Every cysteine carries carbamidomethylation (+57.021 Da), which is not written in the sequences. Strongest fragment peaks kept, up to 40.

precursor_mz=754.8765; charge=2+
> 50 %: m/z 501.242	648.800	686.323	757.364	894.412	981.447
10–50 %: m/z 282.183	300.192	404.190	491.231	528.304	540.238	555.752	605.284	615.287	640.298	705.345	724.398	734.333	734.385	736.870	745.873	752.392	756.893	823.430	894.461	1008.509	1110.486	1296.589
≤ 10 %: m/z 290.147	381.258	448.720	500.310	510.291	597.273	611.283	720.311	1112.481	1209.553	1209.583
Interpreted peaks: 290.147: y2 | 404.190: y3 | 501.242: y4 | 615.287: y5 | 686.323: y6 | 757.364: y7 | 894.412: y8 | 981.447: y9 | 491.231: y9^2 | 1110.486: y10 | 555.752: y10^2 | 1209.553: y11 | 605.284: y11^2 | 1296.589: y12 | 648.800: y12^2 | 705.345: y13^2 | 300.192: b3 | 528.304: b5 | 752.392: b7 | 823.430: b8 | 894.461: b9 | 1008.509: b10 | 597.273: y5-H2O | 640.298: y12-NH3^2 | 282.183: b3-H2O | 510.291: b5-H2O | 734.385: b7-H2O | 500.310: a5 | 724.398: a7 | 745.873: p-H2O^2
Suggested sequence: VISVESHAANPNDR, confident, 99%
Molecular formula: C62H101N21O23
Calculated mass: 1507.7379 Da
Share of listed intensity explained: 91%
Bond coverage: 12 of 13
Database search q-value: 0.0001

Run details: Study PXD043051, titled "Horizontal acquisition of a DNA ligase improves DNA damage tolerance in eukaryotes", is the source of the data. Sample species: Adineta vaga. Sample conditions: material: whole animal soluble protein extract. Digest: trypsin. Spectra from timsTOF Pro.